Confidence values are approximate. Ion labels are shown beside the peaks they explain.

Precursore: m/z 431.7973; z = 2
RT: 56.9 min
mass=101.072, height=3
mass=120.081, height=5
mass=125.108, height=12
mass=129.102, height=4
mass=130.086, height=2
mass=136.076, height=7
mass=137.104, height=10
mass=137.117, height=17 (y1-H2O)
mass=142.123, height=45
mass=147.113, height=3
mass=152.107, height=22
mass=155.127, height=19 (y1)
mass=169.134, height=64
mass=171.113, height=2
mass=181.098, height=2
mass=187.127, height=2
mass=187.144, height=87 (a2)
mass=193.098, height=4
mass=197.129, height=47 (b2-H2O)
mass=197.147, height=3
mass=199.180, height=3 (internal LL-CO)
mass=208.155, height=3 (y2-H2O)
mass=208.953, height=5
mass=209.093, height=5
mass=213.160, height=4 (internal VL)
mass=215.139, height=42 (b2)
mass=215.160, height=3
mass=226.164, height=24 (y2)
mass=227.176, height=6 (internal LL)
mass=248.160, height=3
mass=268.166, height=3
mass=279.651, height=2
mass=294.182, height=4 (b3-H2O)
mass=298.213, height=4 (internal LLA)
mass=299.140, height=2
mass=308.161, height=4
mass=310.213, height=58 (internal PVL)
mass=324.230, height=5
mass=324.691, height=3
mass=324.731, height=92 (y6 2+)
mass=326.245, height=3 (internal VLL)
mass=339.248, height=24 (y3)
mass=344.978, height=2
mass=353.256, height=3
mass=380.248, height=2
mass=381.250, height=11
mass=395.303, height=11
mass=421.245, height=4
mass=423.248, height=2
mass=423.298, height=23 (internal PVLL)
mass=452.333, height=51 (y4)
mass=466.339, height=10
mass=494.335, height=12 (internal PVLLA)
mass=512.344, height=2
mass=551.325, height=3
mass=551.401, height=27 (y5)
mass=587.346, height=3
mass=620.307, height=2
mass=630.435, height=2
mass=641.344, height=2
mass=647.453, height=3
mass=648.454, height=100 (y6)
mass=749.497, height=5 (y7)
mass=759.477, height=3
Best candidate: LTPVLLAK[+8.0142] (firm)
Chemical formula: C35[13C]6H75N7[15N]2O10
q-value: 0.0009
Protein match: Dynactin subunit 2 (DCTN2, Q13561)
Residues: 133-140
Organism: Homo sapiens
Measured neutral mass: 861.580 Da
Order not shown by the fragments: none

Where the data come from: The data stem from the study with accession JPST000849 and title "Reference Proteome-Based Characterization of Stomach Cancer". The material is from Homo sapiens. Gastric cancer cell lysates mixed with a heavy SILAC-labelled reference proteome, digested, peptides fractionated, and fractions analysed by LC-MS/MS on a Q Exactive. Recorded for this sample: strain: MKN-45; material: cells; health: stomach cancer; fraction: fraction 7. Digestion enzyme: trypsin. These are HCD spectra acquired on Q Exactive.